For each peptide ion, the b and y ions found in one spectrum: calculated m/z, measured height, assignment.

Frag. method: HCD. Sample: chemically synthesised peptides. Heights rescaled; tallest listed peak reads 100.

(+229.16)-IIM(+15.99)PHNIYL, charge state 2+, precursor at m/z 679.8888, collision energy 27
837.485 4 b(5)
756.404 2 y(6)
614.341 39 b(8)^2
603.374 8 b(3)
532.810 100 b(7)^2
476.268 79 b(6)^2
456.338 2 b(2)
419.246 8 b(5)^2
343.254 2 b(1)
295.165 4 y(2)

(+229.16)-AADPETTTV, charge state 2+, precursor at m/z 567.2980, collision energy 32
1016.510 1 b(8)
915.462 13 b(7)
814.414 29 b(6)
713.367 62 b(5)
584.324 20 b(4)
487.271 100 b(3)
372.244 4 b(2)
320.182 4 y(3)
301.207 3 b(1)
219.134 41 y(2)
118.086 3 y(1)

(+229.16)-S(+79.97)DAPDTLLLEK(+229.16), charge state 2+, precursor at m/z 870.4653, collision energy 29
1364.655 10 b(10)
1343.762 16 y(10)
1235.612 10 b(9)
1228.735 52 y(9)
1157.698 67 y(8)
1122.528 11 b(8)
1060.645 7 y(7)
945.618 57 y(6)
844.570 13 y(5)
795.312 46 b(5)
731.486 24 y(4)
618.402 42 y(3)
583.233 89 b(3)
512.195 100 b(2)
505.318 38 y(2)
397.169 33 b(1)
376.276 68 y(1)

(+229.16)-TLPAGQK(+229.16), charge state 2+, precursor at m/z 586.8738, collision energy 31
842.530 20 y(6)
729.446 100 y(5)
632.393 4 y(4)
561.356 8 y(3)
444.302 72 b(2)
376.276 12 y(1)
331.218 28 b(1)

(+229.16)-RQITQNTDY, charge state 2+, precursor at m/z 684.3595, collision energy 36
1186.638 5 b(8)
1071.611 1 b(7)
970.563 13 b(6)
856.520 11 b(5)
728.462 7 b(4)
627.414 6 b(3)
593.823 100 b(8)^2
536.309 15 b(7)^2
512.199 1 y(4)
485.785 31 b(6)^2
428.764 14 b(5)^2
386.271 6 b(1)
364.734 4 b(4)^2
297.108 7 y(2)
182.081 9 y(1)

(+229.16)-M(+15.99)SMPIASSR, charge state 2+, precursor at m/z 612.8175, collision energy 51
848.429 24 y(8)
761.397 48 y(7)
630.357 30 y(6)
595.278 18 b(3)
464.238 26 b(2)
420.220 20 y(4)
377.206 9 b(1)
349.183 12 y(3)
262.151 22 y(2)
175.119 100 y(1)

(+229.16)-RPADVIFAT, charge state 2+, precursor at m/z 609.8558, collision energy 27
1099.646 3 b(8)
1028.609 11 b(7)
881.541 22 b(6)
833.440 1 y(8)
768.457 7 b(5)
669.388 7 b(4)
550.324 100 y(5)
514.808 75 b(7)^2
441.274 28 b(6)^2
386.271 3 b(1)
384.732 8 b(5)^2
338.171 4 y(3)
335.198 18 b(4)^2
191.103 7 y(2)
120.066 4 y(1)

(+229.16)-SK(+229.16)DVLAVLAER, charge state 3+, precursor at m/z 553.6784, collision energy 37
1072.677 3 b(6)
1001.640 2 b(5)
985.568 5 y(9)
888.555 1 b(4)
870.541 27 y(8)
789.487 3 b(3)
771.472 12 y(7)
742.958 16 b(10)^2
678.437 13 b(9)^2
671.916 4 y(10)^2
658.388 17 y(6)
642.918 28 b(8)^2
586.376 56 b(7)^2
536.842 65 b(6)^2
501.323 28 b(5)^2
488.283 8 y(4)
444.781 20 b(4)^2
395.247 100 b(3)^2
375.199 5 y(3)
337.734 3 b(2)^2
317.202 2 b(1)
304.162 2 y(2)
175.119 52 y(1)

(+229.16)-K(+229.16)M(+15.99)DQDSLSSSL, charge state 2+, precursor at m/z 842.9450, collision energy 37
1466.756 3 b(9)
1179.608 3 b(6)
1092.576 5 b(5)
849.490 5 b(3)
733.882 8 b(9)^2
690.366 26 b(8)^2
646.850 32 b(7)^2
590.308 74 b(6)^2
587.428 24 b(1)
546.792 100 b(5)^2
506.282 5 y(5)
306.166 5 y(3)
219.134 39 y(2)
132.102 11 y(1)